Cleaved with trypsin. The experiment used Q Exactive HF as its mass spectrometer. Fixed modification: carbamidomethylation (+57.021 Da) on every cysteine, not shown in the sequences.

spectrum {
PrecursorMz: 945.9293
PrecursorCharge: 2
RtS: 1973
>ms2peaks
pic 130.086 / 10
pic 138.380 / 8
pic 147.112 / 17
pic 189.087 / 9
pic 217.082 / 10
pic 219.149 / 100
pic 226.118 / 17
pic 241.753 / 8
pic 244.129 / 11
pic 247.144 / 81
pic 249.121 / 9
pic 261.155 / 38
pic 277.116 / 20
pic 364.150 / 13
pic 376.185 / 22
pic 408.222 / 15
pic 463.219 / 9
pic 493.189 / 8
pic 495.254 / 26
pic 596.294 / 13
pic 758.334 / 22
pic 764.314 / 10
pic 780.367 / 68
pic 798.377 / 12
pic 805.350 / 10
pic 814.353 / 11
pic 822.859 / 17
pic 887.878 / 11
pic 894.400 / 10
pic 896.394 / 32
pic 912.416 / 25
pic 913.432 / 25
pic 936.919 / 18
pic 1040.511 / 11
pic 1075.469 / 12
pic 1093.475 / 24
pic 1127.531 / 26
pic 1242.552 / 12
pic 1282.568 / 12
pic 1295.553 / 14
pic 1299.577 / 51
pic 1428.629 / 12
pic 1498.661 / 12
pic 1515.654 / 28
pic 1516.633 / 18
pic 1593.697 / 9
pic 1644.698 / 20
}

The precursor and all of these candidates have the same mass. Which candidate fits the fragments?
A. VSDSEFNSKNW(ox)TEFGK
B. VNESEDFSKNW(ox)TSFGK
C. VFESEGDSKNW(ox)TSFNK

Option: C; peptide: VFESEGDSKNW(ox)TSFNK. The counts of b and y ions that match are 2 for A, 2 for B and 23 for C.

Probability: 90%
Peak identities:
219.149 a2+
247.144 b2+
780.367 y6-H2O+
1299.577 y11+
261.155 y2+
896.394 y15++
1515.654 y13+
495.254 y4+
1127.531 y9+
912.416 y7+
1093.475 b10+
376.185 b3+
758.334 y13++
277.116 internal FE
1644.698 y14+
936.919 precursor-H2O++
147.112 y1+
822.859 y14++
408.222 y3+
1295.553 b11+
596.294 y5+
364.150 internal FES
798.377 y6+
1242.552 y10+
1428.629 y12+
1282.568 y11-NH3+
1498.661 y13-NH3+
1075.469 b10-H2O+
1040.511 y8+
244.129 y2-NH3+
887.878 y15-NH3++
814.353 y14-NH3++
894.400 y7-H2O+
130.086 y1-NH3+
217.082 internal ES
764.314 b7+
249.121 internal FE-CO
463.219 b4+
189.087 internal TS
493.189 internal FESE